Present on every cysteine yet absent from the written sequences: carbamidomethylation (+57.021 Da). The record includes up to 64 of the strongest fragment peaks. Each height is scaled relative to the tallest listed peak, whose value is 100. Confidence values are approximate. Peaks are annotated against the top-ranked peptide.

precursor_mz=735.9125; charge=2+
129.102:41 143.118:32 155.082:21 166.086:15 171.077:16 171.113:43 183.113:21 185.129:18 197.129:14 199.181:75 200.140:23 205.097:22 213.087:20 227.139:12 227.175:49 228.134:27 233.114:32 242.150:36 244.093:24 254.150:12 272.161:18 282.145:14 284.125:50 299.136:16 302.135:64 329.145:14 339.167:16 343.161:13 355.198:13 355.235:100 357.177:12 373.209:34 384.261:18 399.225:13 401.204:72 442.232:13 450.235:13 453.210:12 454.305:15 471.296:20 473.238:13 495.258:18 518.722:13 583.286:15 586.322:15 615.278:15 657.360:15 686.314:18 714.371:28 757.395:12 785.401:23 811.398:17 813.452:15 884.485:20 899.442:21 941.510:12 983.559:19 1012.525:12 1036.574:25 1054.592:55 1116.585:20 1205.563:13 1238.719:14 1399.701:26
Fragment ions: 199.181 [a_2], 227.175 [b_2], 233.114 [y_2], 343.161 [int(VQD)], 355.235 [b_3], 384.261 [int(KAIA)], 399.225 [y_4-18], 454.305 [b_4], 983.559 [b_9], 1036.574 [b_10-18], 1054.592 [b_10], 1116.585 [y_11], 1238.719 [b_12]
Interpretation: LLQVQDASKAIAVD
Match confidence: 70%
Neutral mass: 1469.810 Da

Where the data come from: The biological material was derived from Caenorhabditis elegans. The sample: strain: syp-4::ha(ie29); gfp::cosa-1(meIs8); genotype: HA-tagged SYP-4, GFP-tagged COSA-1; material: meiotic nuclei from germline; time: young adult (48 hours after L1); medium: peptone-enriched nematode growth medium with E. coli OP50; treatment: bait: anti-HA antibody (SYP-4::HA); extract: anti-HA immunoprecipitation, in-gel digestion. Proteins were proteolysed with chymotrypsin.